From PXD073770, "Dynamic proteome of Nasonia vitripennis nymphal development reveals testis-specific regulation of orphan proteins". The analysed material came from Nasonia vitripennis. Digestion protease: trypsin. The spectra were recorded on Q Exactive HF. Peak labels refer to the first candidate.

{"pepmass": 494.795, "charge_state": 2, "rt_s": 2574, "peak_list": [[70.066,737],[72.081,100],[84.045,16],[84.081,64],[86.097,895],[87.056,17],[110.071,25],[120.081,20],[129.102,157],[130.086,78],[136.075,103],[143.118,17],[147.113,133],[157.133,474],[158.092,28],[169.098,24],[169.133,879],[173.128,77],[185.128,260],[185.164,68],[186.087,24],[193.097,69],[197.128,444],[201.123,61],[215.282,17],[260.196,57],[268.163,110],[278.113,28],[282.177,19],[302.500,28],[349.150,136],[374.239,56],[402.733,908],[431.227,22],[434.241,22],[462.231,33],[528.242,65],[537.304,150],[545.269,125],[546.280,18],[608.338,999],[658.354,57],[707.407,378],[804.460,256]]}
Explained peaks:
y(1)	147.113
y(2)	260.196
y(3)	374.239
y(4)	537.304
y(5)	608.338
y(6)	707.407
y(7)	804.460
y(7)²⁺	402.733
b(2)	185.128
y(1)-H2O	129.102
y(1)-NH3	130.086
a(2)	157.133
AP internal	169.098
PV-CO internal	169.133
PV internal	197.128
APV internal	268.163
YN internal	278.113
AYN internal	349.150
PVAY internal	431.227
AYNI internal	462.231
PVAYN internal	545.269
PVAYNI internal	658.354
immonium P	70.066
immonium V	72.081
immonium K-NH3	84.081
immonium L/I	86.097
immonium N	87.056
immonium Y	136.075
Peptide: LAPVAYNIK
Est. probability: 0.99
Alternatives: n/a
Calculated monoisotopic mass: 987.5753 Da
Explained intensity: 93%
Bond coverage: 7 of 8
Protein match: Elongation factor 1-delta (100117276, A0A7M7LIX1)
Location: 379-387